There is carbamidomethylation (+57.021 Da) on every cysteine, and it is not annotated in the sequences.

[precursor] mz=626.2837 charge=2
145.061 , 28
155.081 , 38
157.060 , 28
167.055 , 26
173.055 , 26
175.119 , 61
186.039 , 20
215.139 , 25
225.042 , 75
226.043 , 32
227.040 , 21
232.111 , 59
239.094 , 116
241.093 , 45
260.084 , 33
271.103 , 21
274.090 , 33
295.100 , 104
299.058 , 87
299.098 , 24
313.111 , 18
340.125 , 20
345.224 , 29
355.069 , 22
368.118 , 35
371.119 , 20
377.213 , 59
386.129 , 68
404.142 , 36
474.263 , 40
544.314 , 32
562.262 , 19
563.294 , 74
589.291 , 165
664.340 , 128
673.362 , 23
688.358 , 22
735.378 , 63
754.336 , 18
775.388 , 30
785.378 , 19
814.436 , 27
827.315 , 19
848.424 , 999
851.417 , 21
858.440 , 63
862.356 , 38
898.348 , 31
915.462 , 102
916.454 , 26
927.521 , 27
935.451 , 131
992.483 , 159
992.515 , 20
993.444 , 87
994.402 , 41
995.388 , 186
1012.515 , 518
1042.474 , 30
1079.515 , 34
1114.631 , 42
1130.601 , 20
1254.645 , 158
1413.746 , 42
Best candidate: GDSGSP(+15.99)ATWTTR
Chance of being right: 90%
Mods: oxidation on P6
Assigned peaks: 145.061 = a2 | 173.055 = b2 | 175.119 = y1 | 260.084 = b3 | 299.098 = b4-H2O | 377.213 = y3 | 386.129 = b5-H2O | 404.142 = b5 | 563.294 = y4 | 664.340 = y5 | 735.378 = y6 | 848.424 = y7 | 935.451 = y8 | 992.483 = y9 | 1079.515 = y10

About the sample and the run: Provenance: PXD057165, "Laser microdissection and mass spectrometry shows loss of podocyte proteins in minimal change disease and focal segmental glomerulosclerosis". The origin of the sample is Homo sapiens. Sample details: material: kidney glomeruli (laser-microdissected, FFPE biopsy); clinical group: membranous nephropathy. The proteins were cleaved with trypsin. The mass spectrometer used for acquisition was Q Exactive.